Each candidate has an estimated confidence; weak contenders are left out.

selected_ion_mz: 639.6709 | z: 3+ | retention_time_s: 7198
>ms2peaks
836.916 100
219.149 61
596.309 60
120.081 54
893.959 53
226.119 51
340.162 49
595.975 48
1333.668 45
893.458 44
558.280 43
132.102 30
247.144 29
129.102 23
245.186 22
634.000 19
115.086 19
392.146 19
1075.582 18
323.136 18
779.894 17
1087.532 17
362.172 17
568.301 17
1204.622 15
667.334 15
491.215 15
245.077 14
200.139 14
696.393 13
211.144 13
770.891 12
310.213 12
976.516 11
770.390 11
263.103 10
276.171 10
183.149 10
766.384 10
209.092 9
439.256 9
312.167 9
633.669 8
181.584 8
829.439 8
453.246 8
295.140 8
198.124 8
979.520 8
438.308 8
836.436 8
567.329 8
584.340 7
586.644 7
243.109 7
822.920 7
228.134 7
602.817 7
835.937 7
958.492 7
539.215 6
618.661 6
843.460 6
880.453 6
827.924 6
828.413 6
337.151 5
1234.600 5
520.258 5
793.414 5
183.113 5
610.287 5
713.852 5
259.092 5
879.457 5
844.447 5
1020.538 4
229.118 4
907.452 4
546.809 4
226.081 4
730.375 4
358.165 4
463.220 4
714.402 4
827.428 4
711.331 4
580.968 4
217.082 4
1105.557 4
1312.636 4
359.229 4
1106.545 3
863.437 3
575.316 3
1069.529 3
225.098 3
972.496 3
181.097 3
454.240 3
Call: VFDEFKPLVEEPQNLI
Conf.: 0.99
Modifications: none; Share of listed intensity explained: 67%; Bond coverage: 12 of 15; Source protein: Albumin (ALB, P02768); Protein positions: 397-412; Species: Homo sapiens; Termini: one end was not made by the enzyme
Marked peaks:
- 132.102: y1+
- 245.186: y2+
- 359.229: y3+
- 584.340: y5+
- 835.937: y14++
- 247.144: b2+
- 362.172: b3+
- 491.215: b4+
- 766.384: b6+
- 863.437: b7+
- 976.516: b8+
- 1075.582: b9+
- 1204.622: b10+
- 602.817: b10++
- 1333.668: b11+
- 667.334: b11++
- 779.894: b13++
- 836.916: b14++
- 893.458: b15++
- 827.428: y14-NH3++
- 770.891: b13-H2O++
- 219.149: a2+
- 463.220: a4+
- 633.669: parent-H2O+++
- 634.000: parent-NH3+++
- 183.149: int. PL-CO
- 198.124: int. PQ-CO
- 200.139: int. NL-CO
- 211.144: int. PL
- 217.082: int. DE-CO
- 226.119: int. PQ
- 228.134: int. NL
- 229.118: int. VE
- 243.109: int. QN
- 245.077: int. DE
- 259.092: int. EE
- 263.103: int. FD
- 276.171: int. FK
- 310.213: int. PLV
- 340.162: int. PQN
- 392.146: int. FDE
- 438.308: int. KPLV
- 439.256: int. PLVE
- 453.246: int. PQNL
- 539.215: int. FDEF
- 568.301: int. PLVEE
- 120.081: imm. F
- 827.924: y14-NH3++ isotope
- 836.436: y14++ isotope
- 893.959: b15++ isotope

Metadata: Sampled organism(s): Homo sapiens. Peptides were produced with trypsin as the protease. Acquired on Orbitrap Eclipse with HCD.